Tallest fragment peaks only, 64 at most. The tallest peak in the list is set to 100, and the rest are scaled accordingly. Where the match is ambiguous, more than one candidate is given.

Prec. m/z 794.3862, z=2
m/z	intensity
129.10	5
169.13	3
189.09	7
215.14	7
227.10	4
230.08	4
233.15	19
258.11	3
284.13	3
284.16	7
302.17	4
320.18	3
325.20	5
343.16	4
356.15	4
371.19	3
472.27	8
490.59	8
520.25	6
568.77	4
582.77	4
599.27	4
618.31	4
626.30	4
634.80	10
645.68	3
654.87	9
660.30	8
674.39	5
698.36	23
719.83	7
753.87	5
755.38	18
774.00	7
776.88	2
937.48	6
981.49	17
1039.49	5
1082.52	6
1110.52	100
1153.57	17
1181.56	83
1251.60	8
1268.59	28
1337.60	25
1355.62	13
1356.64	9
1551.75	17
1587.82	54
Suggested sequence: APRFPEGPEEASSTL (confidence 99%)
Chemical formula: C69H106N18O25
Error: +0.1 ppm
Share of listed intensity explained: 67%
Bond coverage: 9 of 14
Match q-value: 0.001
Protein: Microtubule-associated serine/threonine-protein kinase 2 (MAST2, Q6P0Q8)
Position in protein: 936-950
Organism: Homo sapiens
Labelled peaks:
129.10	5	?
169.13	3	?
189.09	7	internal ST
215.14	7	y2-H2O
227.10	4	internal PE
230.08	4	?
233.15	19	y2
258.11	3	?
284.13	3	?
284.16	7	?
302.17	4	y3-H2O
320.18	3	y3
325.20	5	b3
343.16	4	?
356.15	4	internal PEE
371.19	3	?
472.27	8	b4
490.59	8	?
520.25	6	?
568.77	4	?
582.77	4	b11-NH3 2+
599.27	4	?
618.31	4	?
626.30	4	?
634.80	10	b12 2+
645.68	3	?
654.87	9	?
660.30	8	?
674.39	5	?
698.36	23	b6
719.83	7	b14-H2O 2+
753.87	5	?
755.38	18	b7
774.00	7	?
776.88	2	?
937.48	6	?
981.49	17	b9
1039.49	5	?
1082.52	6	a10
1110.52	100	b10
1153.57	17	a11
1181.56	83	b11
1251.60	8	?
1268.59	28	b12
1337.60	25	b13-H2O
1355.62	13	b13
1356.64	9	?
1551.75	17	?
1587.82	54	?

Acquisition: Material from Homo sapiens was analysed. The sample: strain: C1R.B*07:02; material: B-lymphoblastoid cells; genotype: transfected with HLA-B*07:02; treatment: uninfected; extract: HLA class I peptides immunopurified with W6/32 antibody; fraction: pool 7. Protease digestion: not performed. Measured on Q Exactive.